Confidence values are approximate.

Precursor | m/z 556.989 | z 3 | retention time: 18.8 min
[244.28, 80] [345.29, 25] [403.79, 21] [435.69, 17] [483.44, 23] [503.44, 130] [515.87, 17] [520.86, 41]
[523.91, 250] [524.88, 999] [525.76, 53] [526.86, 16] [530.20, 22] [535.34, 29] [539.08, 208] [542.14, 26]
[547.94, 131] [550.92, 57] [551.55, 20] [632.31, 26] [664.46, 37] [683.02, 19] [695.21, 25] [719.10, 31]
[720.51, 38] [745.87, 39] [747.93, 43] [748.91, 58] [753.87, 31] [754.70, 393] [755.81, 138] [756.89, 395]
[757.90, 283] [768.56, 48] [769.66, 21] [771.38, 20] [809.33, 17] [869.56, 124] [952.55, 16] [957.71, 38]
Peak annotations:
503.44  y7++
632.31  y9++ +EE
535.34  b2 +[TMTpro]-TE
664.46  b3 +E
403.79  b5++ +AA
747.93  b9++
Peptide call: [TMTpro]-TEEAAAANK[TMTpro]R
Confidence in the match: 90%
Other contenders: none in contention
Calculated monoisotopic mass: 1667.9452 Da
Share of listed intensity explained: 7%
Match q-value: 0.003
Residues the ladder does not order: A6-K9

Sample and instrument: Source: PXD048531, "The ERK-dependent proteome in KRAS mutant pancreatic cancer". Taxon: Homo sapiens. Recorded for this sample: material: cultured cells; health: pancreatic ductal adenocarcinoma (KRAS mutant); extract: total peptides (global proteome); multiplexed conditions: SCH772984 1 uM vs vehicle (DMSO), 1 h and 24 h; fraction: 15. Peptides were generated by digestion with trypsin. For these measurements the instrument was Orbitrap Fusion Lumos and fragmentation was done by CID. Fragment m/z values are accurate only to about 0.5.